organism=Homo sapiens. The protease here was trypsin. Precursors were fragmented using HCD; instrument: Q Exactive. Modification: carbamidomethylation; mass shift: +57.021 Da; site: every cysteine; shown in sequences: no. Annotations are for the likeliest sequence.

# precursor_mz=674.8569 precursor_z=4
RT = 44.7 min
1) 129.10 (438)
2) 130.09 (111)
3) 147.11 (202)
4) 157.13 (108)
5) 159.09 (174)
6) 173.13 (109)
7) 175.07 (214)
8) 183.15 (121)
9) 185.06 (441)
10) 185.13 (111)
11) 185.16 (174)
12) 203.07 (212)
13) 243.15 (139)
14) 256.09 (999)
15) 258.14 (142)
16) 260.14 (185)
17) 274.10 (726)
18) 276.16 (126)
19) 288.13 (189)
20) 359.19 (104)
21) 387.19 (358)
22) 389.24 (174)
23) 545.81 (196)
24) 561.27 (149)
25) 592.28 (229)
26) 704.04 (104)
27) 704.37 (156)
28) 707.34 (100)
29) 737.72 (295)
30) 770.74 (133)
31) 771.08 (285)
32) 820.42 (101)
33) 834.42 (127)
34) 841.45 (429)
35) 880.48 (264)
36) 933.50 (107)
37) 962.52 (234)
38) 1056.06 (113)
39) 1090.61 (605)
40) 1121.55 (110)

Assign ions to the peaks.
147.11: y1, 276.16: y2, 389.24: y3, 880.48: y7, 1090.61: y9, 545.81: y9(2+), 841.45: y15(2+), 962.52: y17(2+), 704.04: y18(3+), 737.72: y19(3+), 770.74: y20(3+), 203.07: b2, 274.10: b3, 387.19: b4, 129.10: y1-H2O, 130.09: y1-NH3, 258.14: y2-H2O, 185.06: b2-H2O, 256.09: b3-H2O, 175.07: a2, 359.19: a4, 157.13: internal AL-CO, 185.13: internal AL, 243.15: internal NK, 260.14: internal TW-CO, 288.13: internal TW, 592.28: internal PHDGGK, 159.09: immonium W, 704.37: y18(3+) 13C, 771.08: y20(3+) 13C

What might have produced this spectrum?
DSALVTWNKPHDGGKPITNYILEK
Estimated confidence: 99%
Other possibilities: -